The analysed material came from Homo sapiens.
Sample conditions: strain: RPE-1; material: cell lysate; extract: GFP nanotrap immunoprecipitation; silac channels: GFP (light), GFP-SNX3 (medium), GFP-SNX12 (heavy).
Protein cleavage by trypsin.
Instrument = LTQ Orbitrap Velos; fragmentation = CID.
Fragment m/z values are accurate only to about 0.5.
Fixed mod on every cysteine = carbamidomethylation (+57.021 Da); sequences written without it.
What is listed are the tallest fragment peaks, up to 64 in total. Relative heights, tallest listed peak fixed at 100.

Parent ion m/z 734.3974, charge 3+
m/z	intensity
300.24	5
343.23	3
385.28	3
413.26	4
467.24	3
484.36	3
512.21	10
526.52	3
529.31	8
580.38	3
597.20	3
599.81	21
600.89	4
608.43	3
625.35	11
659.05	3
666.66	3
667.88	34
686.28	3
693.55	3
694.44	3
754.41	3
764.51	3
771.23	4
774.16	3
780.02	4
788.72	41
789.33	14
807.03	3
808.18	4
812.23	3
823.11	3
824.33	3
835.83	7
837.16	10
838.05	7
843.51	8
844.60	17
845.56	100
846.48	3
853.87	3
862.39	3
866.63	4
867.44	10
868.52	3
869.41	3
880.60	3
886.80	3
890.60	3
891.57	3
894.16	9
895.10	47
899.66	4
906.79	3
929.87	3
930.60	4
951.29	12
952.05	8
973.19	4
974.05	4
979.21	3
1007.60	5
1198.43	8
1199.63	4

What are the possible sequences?
GEILVIIEK(+8)PEEQWWSAR(+10) 99%

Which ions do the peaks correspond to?
b3 (300.24); y3 (343.23); b4 (413.26); b5 or y4-NH3 (512.21); y4 (529.31); y9^2 (599.81); b6 (625.35); y10^2 (667.88); y12^2 (788.72); b14^2 (837.16); y6 (843.51); y13^2 (845.56); b8 (867.44); b8 isotope (868.52); y14^2 (895.10); y15^2 (951.29); y9 (1198.43); y9 isotope (1199.63)

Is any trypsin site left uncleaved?
Count: 0.

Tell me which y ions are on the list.
y3, y4, y6, y9, y10, y12, y13, y14 and y15.